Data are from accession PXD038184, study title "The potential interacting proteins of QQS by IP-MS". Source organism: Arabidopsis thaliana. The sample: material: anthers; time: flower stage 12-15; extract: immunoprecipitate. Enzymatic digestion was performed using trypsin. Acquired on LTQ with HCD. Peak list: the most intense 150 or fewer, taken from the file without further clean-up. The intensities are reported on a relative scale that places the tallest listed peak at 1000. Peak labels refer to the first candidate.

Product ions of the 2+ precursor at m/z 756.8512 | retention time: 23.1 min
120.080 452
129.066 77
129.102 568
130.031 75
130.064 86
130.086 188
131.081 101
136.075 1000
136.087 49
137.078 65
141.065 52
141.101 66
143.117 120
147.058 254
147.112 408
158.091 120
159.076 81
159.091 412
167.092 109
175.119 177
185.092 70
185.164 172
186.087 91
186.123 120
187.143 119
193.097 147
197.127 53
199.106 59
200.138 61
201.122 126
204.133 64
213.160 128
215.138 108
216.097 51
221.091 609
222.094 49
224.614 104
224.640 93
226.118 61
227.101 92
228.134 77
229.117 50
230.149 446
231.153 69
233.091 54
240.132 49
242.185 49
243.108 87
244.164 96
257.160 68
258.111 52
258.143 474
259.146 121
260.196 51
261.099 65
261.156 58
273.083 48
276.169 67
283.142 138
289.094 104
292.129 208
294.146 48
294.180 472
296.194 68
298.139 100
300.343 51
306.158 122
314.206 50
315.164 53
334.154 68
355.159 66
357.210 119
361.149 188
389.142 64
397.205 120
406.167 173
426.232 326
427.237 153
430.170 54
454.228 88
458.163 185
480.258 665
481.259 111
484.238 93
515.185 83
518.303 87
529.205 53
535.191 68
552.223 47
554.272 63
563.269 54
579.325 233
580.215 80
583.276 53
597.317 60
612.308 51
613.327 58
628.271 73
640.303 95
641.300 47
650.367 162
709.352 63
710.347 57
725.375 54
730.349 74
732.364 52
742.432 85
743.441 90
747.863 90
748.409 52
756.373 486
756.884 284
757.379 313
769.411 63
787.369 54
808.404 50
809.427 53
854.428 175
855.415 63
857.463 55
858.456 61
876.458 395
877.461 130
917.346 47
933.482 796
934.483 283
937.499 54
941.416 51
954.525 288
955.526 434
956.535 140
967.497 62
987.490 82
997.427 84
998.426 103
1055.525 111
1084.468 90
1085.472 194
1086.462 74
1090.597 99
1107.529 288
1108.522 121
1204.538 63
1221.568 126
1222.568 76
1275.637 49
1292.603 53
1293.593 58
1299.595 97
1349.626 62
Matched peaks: [(147.112, "y1"), (294.180, "y2"), (480.258, "y3"), (579.325, "y4"), (650.367, "y5"), (876.458, "y7"), (933.482, "y8"), (1107.529, "y9"), (1221.568, "y10"), (1292.603, "y11"), (1349.626, "y12"), (221.091, "b2"), (292.129, "b3"), (406.167, "b4"), (580.215, "b5"), (129.102, "y1-H2O"), (130.086, "y1-NH3"), (276.169, "y2-H2O"), (1204.538, "y10-NH3"), (389.142, "b4-NH3"), (917.346, "b9-NH3"), (193.097, "a2"), (552.223, "a5"), (129.066, "int(GA)"), (158.091, "int(AN-CO)"), (186.087, "int(AN)"), (199.106, "int(PE-CO)"), (227.101, "int(PE)"), (243.108, "int(GAN)"), (261.099, "int(NC(pam)-CO)"), (289.094, "int(NC(pam))"), (298.139, "int(PEA)"), (306.158, "int(WF-CO)"), (334.154, "int(WF)"), (355.159, "int(GPEA)"), (397.205, "int(PEAV)"), (730.349, "int(PEAVWF)"), (120.080, "Imm-F"), (136.075, "Imm-Y"), (159.091, "Imm-W"), (137.078, "Imm-Y M+1"), (222.094, "b2 M+1"), (481.259, "y3 M+1"), (877.461, "y7 M+1"), (934.483, "y8 M+1"), (1222.568, "y10 M+1")]
Sequence: YGANC(pam)GPEAVWFK (90%)
Mods: propionamide on C5 | Calculated mass: 1511.6867 Da | Intensity explained: 47% | Bond coverage: 11 of 12 | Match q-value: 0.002 | Neutral mass: 1511.688 Da | Stretches of unproven order: P7-E8